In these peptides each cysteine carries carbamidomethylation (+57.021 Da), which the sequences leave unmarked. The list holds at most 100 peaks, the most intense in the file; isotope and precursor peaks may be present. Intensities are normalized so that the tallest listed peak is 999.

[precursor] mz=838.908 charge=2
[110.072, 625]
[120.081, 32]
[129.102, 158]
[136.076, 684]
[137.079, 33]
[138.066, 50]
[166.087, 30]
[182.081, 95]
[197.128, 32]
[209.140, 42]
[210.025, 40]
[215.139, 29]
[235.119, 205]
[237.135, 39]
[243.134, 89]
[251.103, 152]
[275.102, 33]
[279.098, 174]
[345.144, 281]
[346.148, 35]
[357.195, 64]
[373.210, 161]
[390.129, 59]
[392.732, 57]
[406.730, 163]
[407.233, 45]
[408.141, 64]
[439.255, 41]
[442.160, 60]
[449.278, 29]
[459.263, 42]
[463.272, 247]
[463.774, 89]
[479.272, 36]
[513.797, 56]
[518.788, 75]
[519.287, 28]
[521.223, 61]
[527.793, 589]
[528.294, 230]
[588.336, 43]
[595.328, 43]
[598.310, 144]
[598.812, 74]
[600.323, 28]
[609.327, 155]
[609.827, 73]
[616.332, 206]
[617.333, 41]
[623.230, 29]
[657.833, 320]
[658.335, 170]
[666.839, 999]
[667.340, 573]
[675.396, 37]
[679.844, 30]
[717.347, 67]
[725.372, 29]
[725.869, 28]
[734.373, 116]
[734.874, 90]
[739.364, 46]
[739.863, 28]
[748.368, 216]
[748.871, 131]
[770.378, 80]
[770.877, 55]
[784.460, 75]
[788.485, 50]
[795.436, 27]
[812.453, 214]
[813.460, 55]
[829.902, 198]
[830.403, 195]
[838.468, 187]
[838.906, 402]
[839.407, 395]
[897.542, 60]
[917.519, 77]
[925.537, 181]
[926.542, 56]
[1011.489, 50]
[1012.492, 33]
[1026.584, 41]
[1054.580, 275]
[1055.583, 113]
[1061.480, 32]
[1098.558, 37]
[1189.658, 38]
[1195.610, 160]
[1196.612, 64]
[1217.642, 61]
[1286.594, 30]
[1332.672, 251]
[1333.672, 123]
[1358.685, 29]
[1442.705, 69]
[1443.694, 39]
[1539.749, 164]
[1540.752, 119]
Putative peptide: HPRGPAPVLEYDYY
Chance of being right: 0.99
Mods: none
Elemental formula: C79H109N19O22
Monoisotopic mass: 1675.7995 Da
Matched intensity: 84%
Bond coverage: 11 of 13
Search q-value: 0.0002
Protein: Sarcosine dehydrogenase, mitochondrial (SARDH, Q9UL12)
Protein positions: 512-525
Species: Homo sapiens
Order taken from the database: G4-A6
Matched peaks: 666.839 b12++, 136.076 Imm-Y, 110.072 Imm-H, 527.793 b10++, 667.340 b12++ isotope, 838.906 prec++, 839.407 prec++ isotope, 657.833 b12-H2O++, 345.144 y2, 1054.580 b10, 1332.672 b12, 463.272 b9++, 528.294 b10++ isotope, 748.368 b13++, 812.453 b8, 616.332 b6, 235.119 b2, 829.902 prec-H2O++, 830.403 prec-H2O++ isotope, 925.537 b9, 279.098 internal YD, 658.335 b12-H2O++ isotope, 1539.749 y13, 406.730 b8++, 373.210 b3-H2O, 609.327 b11++, 251.103 internal YD-CO, 748.871 b13++ isotope, 1333.672 b12 isotope, 1540.752 y13 isotope, 1055.583 b10 isotope, 182.081 y1, 463.774 b9++ isotope, 243.134 internal LE, 770.378 y13++, 784.460 a8, 518.788 b10-H2O++, 609.827 b11++ isotope, 1442.705 y12, 717.347 internal PVLEYD, 357.195 b7++, 408.141 internal EYD, 521.223 internal LEYD, 1217.642 b11, 442.160 y3-H2O, 897.542 a9, 390.129 internal EYD-H2O, 926.542 b9 isotope, 813.460 b8 isotope, 770.877 y13++ isotope, 739.364 b13-H2O++, 407.233 b8++ isotope, 588.336 a6, 1026.584 a10, 439.255 internal PVLE, 617.333 b6 isotope, 479.272 internal PRGPA, 346.148 y2 isotope, 137.079 Imm-Y isotope, 1061.480 y8, 197.128 internal PV, 1286.594 y11, 623.230 y4, 215.139 internal LE-CO, 739.863 b13-H2O++ isotope, 519.287 b10-H2O++ isotope, 600.323 b11-H2O++

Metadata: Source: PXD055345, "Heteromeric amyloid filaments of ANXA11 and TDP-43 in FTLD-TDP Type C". Taxonomy: Homo sapiens. Sample conditions: material: prefrontal cortex, sarkosyl-insoluble filament extract; clinical group: FTLD-TDP type C; extract: sarkosyl-insoluble, chymotrypsin digest; fraction: 3. Cleaved with chymotrypsin. Fragmentation: HCD; instrument: Q Exactive Plus.